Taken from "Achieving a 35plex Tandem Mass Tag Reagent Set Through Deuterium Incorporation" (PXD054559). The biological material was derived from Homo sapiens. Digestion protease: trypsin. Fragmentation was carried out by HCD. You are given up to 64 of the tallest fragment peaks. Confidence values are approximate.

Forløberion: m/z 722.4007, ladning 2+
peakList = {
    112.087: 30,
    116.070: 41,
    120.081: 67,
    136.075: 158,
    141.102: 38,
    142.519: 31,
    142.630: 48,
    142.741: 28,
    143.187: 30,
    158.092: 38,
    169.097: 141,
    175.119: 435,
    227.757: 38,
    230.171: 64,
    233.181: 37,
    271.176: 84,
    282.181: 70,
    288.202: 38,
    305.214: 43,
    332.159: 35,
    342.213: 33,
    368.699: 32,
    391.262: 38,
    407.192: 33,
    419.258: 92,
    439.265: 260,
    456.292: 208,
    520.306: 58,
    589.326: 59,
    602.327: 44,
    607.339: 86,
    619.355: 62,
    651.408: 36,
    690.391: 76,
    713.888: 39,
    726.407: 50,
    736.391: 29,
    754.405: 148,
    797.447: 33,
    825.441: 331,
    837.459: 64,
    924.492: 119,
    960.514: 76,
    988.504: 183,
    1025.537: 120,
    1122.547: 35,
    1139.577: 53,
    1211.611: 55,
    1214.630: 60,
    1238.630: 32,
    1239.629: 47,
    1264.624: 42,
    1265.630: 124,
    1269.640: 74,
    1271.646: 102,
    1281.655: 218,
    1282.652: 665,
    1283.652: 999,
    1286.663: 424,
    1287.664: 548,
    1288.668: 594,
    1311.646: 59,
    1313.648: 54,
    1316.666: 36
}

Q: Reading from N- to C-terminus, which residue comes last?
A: R, that is, arginine.

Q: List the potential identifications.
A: [+304.2071]-NTSFAYPAIR
Reliability: 0.99

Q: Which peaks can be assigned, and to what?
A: 175.119 -> y_1 | 288.202 -> y_2 | 456.292 -> y_4 | 619.355 -> y_5 | 690.391 -> y_6 | 837.459 -> y_7 | 924.492 -> y_8 | 1025.537 -> y_9 | 419.258 -> b_1 | 520.306 -> b_2 | 607.339 -> b_3 | 754.405 -> b_4 | 825.441 -> b_5 | 988.504 -> b_6 | 158.092 -> y_1-NH3 | 271.176 -> y_2-NH3 | 342.213 -> y_3-NH3 | 439.265 -> y_4-NH3 | 602.327 -> y_5-NH3 | 589.326 -> b_3-H2O | 736.391 -> b_4-H2O | 1139.577 -> b_8-NH3 | 391.262 -> a_1 | 726.407 -> a_4 | 797.447 -> a_5 | 960.514 -> a_6 | 713.888 -> prec-NH3++ | 282.181 -> internal-PAI | 332.159 -> internal-AYP | 407.192 -> internal-TSFA | 112.087 -> R-NH3 immonium | 120.081 -> F immonium | 136.075 -> Y immonium | 305.214 -> whole tag

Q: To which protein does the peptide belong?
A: Small ribosomal subunit protein mS29 (DAP3, P51398), residues 114 to 123.

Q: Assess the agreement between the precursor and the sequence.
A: That is an error of +1.8 ppm, since the calculated m/z is 722.3994.

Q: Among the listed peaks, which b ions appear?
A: b1, b2, b3, b4, b5 and b6.